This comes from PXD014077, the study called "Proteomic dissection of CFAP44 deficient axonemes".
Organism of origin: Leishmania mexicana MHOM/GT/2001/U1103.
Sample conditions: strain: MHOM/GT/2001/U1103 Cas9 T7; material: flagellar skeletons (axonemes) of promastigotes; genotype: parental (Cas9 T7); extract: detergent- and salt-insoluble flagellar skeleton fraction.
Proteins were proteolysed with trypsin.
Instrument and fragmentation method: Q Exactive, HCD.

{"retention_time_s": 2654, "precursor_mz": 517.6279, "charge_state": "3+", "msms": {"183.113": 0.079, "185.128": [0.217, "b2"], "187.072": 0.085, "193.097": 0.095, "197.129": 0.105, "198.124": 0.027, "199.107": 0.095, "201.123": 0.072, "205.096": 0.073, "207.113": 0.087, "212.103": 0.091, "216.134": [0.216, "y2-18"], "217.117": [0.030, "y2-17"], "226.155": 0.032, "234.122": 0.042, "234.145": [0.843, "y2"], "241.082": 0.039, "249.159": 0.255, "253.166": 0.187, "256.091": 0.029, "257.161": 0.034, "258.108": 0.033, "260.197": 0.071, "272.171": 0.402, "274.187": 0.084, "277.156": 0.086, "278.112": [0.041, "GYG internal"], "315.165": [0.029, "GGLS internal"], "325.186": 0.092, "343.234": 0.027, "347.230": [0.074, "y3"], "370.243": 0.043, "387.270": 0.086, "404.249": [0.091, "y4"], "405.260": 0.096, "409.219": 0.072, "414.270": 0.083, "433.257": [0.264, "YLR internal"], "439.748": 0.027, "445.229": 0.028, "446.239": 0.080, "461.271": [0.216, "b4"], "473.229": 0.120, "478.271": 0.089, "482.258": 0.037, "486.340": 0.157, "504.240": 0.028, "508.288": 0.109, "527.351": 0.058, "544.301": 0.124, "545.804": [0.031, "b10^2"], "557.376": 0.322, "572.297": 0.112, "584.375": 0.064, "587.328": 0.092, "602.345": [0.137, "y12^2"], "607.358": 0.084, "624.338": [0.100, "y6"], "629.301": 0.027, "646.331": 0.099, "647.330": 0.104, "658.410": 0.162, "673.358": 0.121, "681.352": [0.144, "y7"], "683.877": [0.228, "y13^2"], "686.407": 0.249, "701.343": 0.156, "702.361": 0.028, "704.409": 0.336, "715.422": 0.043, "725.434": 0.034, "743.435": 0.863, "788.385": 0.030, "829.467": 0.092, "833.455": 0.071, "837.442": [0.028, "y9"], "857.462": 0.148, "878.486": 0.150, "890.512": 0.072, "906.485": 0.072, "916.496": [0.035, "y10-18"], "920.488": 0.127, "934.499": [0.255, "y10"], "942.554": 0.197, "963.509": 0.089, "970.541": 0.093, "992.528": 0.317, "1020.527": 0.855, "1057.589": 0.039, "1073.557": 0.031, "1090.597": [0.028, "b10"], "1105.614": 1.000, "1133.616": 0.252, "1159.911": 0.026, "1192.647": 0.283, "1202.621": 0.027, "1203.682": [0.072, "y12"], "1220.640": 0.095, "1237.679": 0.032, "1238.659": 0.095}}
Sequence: AIYLRPGVGYGGLSK
Probability correct: 99%
Other candidates: none close
Molecular formula: C72H115N19O19
Precursor mass error: +0.1 ppm
Share of listed intensity explained: 23%
Cleavages seen: 11 of 14
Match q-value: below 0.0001
Probable co-eluting peptide: GSFGEAVLVR (2+, m/z 517.79): 274.19 y2, 387.27 y3, 486.34 y4, 557.38 y5, 743.44 y7, 890.51 y8